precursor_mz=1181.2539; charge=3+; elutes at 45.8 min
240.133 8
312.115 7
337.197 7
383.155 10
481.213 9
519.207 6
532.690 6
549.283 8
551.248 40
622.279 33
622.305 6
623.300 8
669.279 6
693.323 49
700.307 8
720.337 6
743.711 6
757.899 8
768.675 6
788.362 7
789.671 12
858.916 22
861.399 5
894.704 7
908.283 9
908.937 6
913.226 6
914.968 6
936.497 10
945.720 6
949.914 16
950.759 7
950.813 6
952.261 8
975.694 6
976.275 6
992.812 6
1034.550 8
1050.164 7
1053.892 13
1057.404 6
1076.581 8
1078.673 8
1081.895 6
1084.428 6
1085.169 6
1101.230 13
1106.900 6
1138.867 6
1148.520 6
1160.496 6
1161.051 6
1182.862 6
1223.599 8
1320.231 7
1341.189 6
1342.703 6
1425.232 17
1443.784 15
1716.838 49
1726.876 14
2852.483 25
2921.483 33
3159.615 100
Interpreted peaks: 1716.84 = y16; 858.92 = y16^2; 1341.19 = y26^2; 1425.23 = y28^2 +PA; 3159.62 = y32; 1101.23 = y34^3 +AA; 312.12 = b3 +[Gln->pyro-Glu]-QEA; 383.16 = b4 +A; 551.25 = b6 +PA; 622.28 = b7 +A; 693.32 = b8 +A; 861.40 = b10 +PA; 1726.88 = b19; 240.13 = internal AAP
Best hit: [Gln->pyro-Glu]-QEAAPAAAPAPAAGVKEVNVPDIGGDEVEVTEVMVK
Conf.: 60%
Neutral mass: 3540.740 Da

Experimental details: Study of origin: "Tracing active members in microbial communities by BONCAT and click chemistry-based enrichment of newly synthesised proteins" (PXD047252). The study covers Saccharomyces cerevisiae and Escherichia coli str. K-12 substr. W3110. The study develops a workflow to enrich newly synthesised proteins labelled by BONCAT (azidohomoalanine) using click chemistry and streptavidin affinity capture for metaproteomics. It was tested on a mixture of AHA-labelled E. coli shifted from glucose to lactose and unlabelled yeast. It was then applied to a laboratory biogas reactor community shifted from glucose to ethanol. Recorded for this sample: extract: newly synthesised protein eluate (amino acid-blocked streptavidin beads). Enzyme: trypsin. The experiment used Bruker Daltonics timsTOF series as its mass spectrometer.